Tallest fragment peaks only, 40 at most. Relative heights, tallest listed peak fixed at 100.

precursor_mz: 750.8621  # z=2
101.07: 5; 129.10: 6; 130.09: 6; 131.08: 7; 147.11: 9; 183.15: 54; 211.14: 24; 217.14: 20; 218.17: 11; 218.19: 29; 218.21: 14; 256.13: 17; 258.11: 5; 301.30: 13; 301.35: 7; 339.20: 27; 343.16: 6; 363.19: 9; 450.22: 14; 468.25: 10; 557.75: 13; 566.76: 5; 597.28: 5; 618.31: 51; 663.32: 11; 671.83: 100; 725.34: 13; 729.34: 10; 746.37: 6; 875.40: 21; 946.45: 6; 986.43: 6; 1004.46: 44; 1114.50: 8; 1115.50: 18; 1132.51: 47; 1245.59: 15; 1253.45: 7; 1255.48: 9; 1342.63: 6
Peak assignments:
101.07,Q immonium
129.10,y1-H2O
130.09,y1-NH3
131.08,a2
147.11,y1
183.15,int. PI-CO
211.14,int. PI
256.13,b3
258.11,int. QE
339.20,int. PIQ
343.16,int. PASS
363.19,y3
450.22,y4
468.25,int. PIQE
557.75,y10-H2O^2+
566.76,y10^2+
618.31,y6
663.32,y12-NH3^2+
671.83,y12^2+
725.34,int. PIQEEQ
729.34,y7-NH3
746.37,y7
875.40,y8
986.43,y9-H2O
1004.46,y9
1114.50,y10-H2O
1115.50,y10-NH3
1132.51,y10
1245.59,y11
Best hit: SAPIQEEQPASSEK [very high]
Mass error: -0.5 ppm | Share of listed intensity explained: 82% | Cleavages seen: 10 of 13 | Taxon: Mus musculus | Precursor neutral mass: 1499.710 Da

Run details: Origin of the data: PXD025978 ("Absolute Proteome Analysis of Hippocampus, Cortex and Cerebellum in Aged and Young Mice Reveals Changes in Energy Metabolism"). Sample from Mus musculus. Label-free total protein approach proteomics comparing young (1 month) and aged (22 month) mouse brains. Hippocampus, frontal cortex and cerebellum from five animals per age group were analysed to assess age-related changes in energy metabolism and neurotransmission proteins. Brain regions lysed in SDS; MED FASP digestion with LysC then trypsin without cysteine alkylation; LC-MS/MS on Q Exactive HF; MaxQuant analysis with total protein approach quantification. Recorded for this sample: strain: C57BL/10J; extract: SDS lysate, MED FASP LysC and trypsin digest. The peptides result from digestion with trypsin. MS2 spectra: HCD, acquired on Q Exactive HF.